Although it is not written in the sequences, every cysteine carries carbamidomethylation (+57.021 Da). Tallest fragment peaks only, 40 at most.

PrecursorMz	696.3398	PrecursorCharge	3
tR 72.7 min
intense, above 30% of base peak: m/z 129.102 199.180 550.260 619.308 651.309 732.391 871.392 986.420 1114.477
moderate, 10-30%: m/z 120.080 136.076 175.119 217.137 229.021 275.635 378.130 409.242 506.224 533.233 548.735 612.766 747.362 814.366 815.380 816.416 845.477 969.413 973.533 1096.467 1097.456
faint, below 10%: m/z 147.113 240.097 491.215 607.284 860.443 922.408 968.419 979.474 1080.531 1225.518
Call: LIKDDFLQQN[Deamidated]GYTPYDR
Assignment confidence: 0.99
Modified residues: deamidation on N10
Precursor error: -1.5 ppm
Matched intensity: 76%
Bond coverage: 9 of 16
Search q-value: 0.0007
Peak assignments: 120.08 -> imm F, 136.08 -> imm Y, 175.12 -> y1, 199.18 -> a2, 275.64 -> y4(2+), 378.13 -> internal DDF, 491.22 -> internal DDFL, 506.22 -> internal KDDF, 533.23 -> y4-NH3, 548.74 -> y9-H2O(2+), 550.26 -> y4, 612.77 -> y10-H2O(2+), 651.31 -> y5, 732.39 -> b6, 814.37 -> y6, 845.48 -> b7, 871.39 -> y7, 922.41 -> y15-NH3(2+), 973.53 -> b8, 986.42 -> y8, 1096.47 -> y9-H2O, 1097.46 -> y9-NH3, 1114.48 -> y9, 1225.52 -> y10-NH3

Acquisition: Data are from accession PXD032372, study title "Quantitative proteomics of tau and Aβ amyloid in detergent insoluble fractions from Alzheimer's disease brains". The sample was taken from Homo sapiens. Sample conditions: material: frontal cortex; clinical group: Alzheimer's disease. The sample was digested using trypsin. The peptide ions were fragmented by HCD; the mass spectrometer was Orbitrap Eclipse.